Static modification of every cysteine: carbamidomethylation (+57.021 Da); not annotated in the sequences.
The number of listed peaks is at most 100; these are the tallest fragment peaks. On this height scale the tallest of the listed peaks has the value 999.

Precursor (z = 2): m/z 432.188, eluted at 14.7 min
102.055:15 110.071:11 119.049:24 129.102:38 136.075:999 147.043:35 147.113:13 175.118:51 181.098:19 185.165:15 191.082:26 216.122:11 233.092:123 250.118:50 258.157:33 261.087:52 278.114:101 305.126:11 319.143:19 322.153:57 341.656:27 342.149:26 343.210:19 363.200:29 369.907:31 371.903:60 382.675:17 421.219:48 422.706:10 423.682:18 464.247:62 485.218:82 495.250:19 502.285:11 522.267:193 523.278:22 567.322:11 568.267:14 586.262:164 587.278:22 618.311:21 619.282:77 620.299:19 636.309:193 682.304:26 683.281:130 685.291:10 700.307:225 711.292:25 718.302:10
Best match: YNTYM(+15.99)R (99%)
PTMs: oxidation on M5
Chemical formula: C37H54N10O12S
Source protein: Eukaryotic translation initiation factor 3 subunit H (EIF3H, O15372)
Organism: Homo sapiens
Order not shown by the fragments: none
Peak labels: 136.075 = imm Y | 175.118 = y1 | 250.118 = a2 | 258.157 = y2-64 | 261.087 = b2-17 | 278.114 = b2 | 305.126 = y2-17 | 322.153 = y2 | 341.656 = y5-18^2+ | 342.149 = y5-17^2+ | 421.219 = y3-64 | 423.682 = prec-17^2+ | 485.218 = y3 | 522.267 = y4-64 | 586.262 = y4 | 636.309 = y5-64 | 682.304 = y5-18 | 683.281 = y5-17 | 700.307 = y5

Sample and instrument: The origin of the sample is Homo sapiens. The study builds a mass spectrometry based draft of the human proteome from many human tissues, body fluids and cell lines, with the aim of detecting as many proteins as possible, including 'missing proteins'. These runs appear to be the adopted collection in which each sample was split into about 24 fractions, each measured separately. For digestion, trypsin was used. Fragmentation method: HCD.